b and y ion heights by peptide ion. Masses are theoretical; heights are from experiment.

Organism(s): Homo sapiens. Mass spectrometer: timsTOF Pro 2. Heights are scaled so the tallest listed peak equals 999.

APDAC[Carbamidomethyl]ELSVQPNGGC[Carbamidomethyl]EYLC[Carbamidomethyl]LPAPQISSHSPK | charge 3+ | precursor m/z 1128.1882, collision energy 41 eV
#1 {515.192, 341} b5
#2 {555.289, 600} y5
#3 {574.807, 519} y11^2+
#4 {711.364, 752} y13^2+
#5 {757.319, 639} b7
#6 {767.906, 873} y14^2+
#7 {943.419, 999} b9
#8 {980.516, 582} y9
#9 {1071.478, 310} b10
#10 {1148.606, 519} y11
#11 {1156.544, 329} y21^2+
#12 {1313.623, 341} y24^2+

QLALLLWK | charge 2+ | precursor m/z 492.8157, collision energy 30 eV
#1 {313.187, 335} b3
#2 {333.192, 282} y2
#3 {446.276, 590} y3
#4 {559.360, 845} y4
#5 {672.444, 999} y5
#6 {743.481, 798} y6
#7 {856.565, 845} y7

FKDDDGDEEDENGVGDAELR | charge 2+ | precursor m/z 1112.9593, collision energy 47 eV
#1 {506.225, 312} b4
#2 {603.310, 645} y5
#3 {621.251, 666} b5
#4 {660.331, 978} y6
#5 {759.400, 583} y7
#6 {793.300, 999} b7
#7 {816.421, 853} y8
#8 {930.464, 569} y9
#9 {1051.385, 62} b9
#10 {1604.667, 132} y15

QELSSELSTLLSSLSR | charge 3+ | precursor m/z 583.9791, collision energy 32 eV
#1 {462.267, 564} y4
#2 {549.299, 999} y5
#3 {662.383, 790} y6
#4 {674.299, 411} b6
#5 {775.467, 540} y7
#6 {874.415, 548} b8
#7 {876.515, 596} y8

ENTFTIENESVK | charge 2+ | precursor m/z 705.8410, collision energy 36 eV
#1 {462.256, 471} y4
#2 {576.299, 392} y5
#3 {705.341, 383} y6
#4 {706.341, 999} b6
#5 {818.425, 985} y7
#6 {919.473, 668} y8
#7 {1066.542, 425} y9
#8 {1167.589, 439} y10

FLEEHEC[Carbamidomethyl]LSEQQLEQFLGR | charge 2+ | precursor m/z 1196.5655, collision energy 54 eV
#1 {492.293, 698} y4
#2 {519.245, 534} b4
#3 {620.352, 534} y5
#4 {656.304, 308} b5
#5 {749.394, 431} y6
#6 {785.346, 999} b6
#7 {945.377, 329} b7
#8 {1058.461, 75} b8
#9 {1118.595, 246} y9
#10 {1247.638, 794} y10
#11 {1334.670, 301} y11
#12 {1447.754, 883} y12
#13 {1643.737, 431} b13

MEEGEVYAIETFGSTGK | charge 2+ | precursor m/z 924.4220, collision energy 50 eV
#1 {261.090, 916} b2
#2 {390.133, 295} b3
#3 {392.214, 647} y4
#4 {447.154, 523} b4
#5 {449.235, 487} y5
#6 {576.197, 999} b5
#7 {596.304, 414} y6
#8 {675.265, 616} b6
#9 {697.352, 771} y7
#10 {826.394, 668} y8
#11 {838.329, 274} b7
#12 {909.366, 756} b8
#13 {939.478, 274} y9
#14 {1010.515, 632} y10
#15 {1173.579, 549} y11

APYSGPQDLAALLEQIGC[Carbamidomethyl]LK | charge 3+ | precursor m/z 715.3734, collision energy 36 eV
#1 {332.160, 672} b3
#2 {419.193, 287} b4
#3 {420.228, 314} y3
#4 {477.249, 999} y4
#5 {573.267, 542} b6
#6 {590.333, 524} y5
#7 {701.325, 412} b7
#8 {718.392, 412} y6
#9 {816.352, 435} b8
#10 {847.434, 578} y7
#11 {929.436, 278} b9
#12 {960.518, 466} y8
#13 {1000.473, 372} b10
#14 {1071.510, 103} b11
#15 {1073.602, 305} y9
#16 {1144.639, 211} y10
#17 {1184.595, 291} b12
#18 {1328.761, 233} y12

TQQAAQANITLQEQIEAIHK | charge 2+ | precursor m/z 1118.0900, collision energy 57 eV
#1 {230.114, 278} b2
#2 {358.172, 504} b3
#3 {429.209, 999} b4
#4 {468.293, 400} y4
#5 {500.246, 265} b5
#6 {597.336, 395} y5
#7 {628.305, 439} b6
#8 {699.342, 82} b7
#9 {710.420, 382} y6
#10 {813.385, 430} b8
#11 {838.478, 391} y7
#12 {926.469, 304} b9
#13 {967.521, 334} y8
#14 {1095.579, 282} y9
#15 {1140.601, 356} b11
#16 {1208.663, 434} y10
#17 {1309.711, 321} y11

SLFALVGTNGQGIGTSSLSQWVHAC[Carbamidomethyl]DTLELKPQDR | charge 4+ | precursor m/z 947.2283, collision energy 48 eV
#1 {348.192, 609} b3
#2 {419.229, 999} b4
#3 {515.257, 476} y4
#4 {643.352, 843} y5
#5 {756.436, 656} y6
#6 {791.886, 539} y13^2+
#7 {885.479, 476} y7
#8 {1264.614, 663} y22^2+
#9 {1349.666, 632} y24^2+

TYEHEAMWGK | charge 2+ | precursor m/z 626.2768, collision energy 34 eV
#1 {390.214, 669} y3
#2 {394.161, 813} b3
#3 {592.291, 491} y5
#4 {660.262, 525} b5
#5 {721.334, 415} y6
#6 {731.299, 999} b6
#7 {858.393, 737} y7
#8 {862.340, 754} b7
#9 {987.435, 584} y8